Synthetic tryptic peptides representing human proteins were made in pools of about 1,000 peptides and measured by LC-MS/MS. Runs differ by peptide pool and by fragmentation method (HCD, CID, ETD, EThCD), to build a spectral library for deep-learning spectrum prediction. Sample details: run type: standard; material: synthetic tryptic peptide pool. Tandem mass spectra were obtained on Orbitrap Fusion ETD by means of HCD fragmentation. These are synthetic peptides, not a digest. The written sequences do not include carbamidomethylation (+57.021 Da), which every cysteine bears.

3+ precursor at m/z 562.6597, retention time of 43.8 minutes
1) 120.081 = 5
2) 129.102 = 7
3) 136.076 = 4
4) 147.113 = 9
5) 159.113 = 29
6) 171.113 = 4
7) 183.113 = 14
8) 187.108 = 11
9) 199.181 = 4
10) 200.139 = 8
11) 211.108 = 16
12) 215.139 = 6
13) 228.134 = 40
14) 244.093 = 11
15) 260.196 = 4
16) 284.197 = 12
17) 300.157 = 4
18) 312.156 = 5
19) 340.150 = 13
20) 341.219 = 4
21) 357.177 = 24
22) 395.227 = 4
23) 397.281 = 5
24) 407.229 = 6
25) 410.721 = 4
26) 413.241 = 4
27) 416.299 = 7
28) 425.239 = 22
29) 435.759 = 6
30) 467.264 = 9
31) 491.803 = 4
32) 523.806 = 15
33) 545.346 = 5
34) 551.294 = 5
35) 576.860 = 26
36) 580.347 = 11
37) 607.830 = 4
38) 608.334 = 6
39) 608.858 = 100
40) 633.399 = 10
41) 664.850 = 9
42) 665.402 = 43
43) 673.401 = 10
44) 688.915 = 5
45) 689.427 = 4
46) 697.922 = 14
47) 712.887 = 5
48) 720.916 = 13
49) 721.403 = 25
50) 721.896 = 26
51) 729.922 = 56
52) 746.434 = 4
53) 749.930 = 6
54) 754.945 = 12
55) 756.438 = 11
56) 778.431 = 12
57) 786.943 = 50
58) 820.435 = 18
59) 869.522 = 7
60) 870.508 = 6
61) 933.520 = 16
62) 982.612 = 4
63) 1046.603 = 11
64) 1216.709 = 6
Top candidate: LNELGLLIM(ox)QERIK, probability 0.99
Modified residues: oxidation on M9 | Formula: C74H132N20O22S | Matched intensity: 80% | Bonds covered: 13 of 13 | Precursor neutral mass: 1684.957 Da
Matched peaks: {"129.102": "y(1)-H2O", "147.113": "y(1)", "171.113": "int. LG", "200.139": "a(2)", "211.108": "b(2)-NH3", "228.134": "b(2)", "244.093": "int. NE", "260.196": "y(2)", "284.197": "int. LGL", "300.157": "int. ELG", "340.150": "b(3)-NH3", "357.177": "b(3)", "397.281": "int. LGLL", "410.721": "y(6)++", "413.241": "int. ELGL", "416.299": "y(3)", "467.264": "y(7)++", "491.803": "y(8)-CH4SO++", "523.806": "y(8)++", "545.346": "y(4)", "576.860": "y(10)-CH4SO++", "580.347": "y(9)++", "608.858": "y(10)++", "633.399": "y(11)-CH4SO++", "665.402": "y(11)++", "673.401": "y(5)", "697.922": "y(12)-CH4SO++", "720.916": "y(12)-H2O++", "721.403": "y(12)-NH3++", "721.896": "y(12)-NH3++ isotope", "729.922": "y(12)++", "754.945": "y(13)-CH4SO++", "756.438": "y(6)-CH4SO", "778.431": "y(13)-NH3++", "786.943": "y(13)++", "820.435": "y(6)", "869.522": "y(7)-CH4SO", "933.520": "y(7)", "982.612": "y(8)-CH4SO", "1046.603": "y(8)", "1216.709": "y(10)"}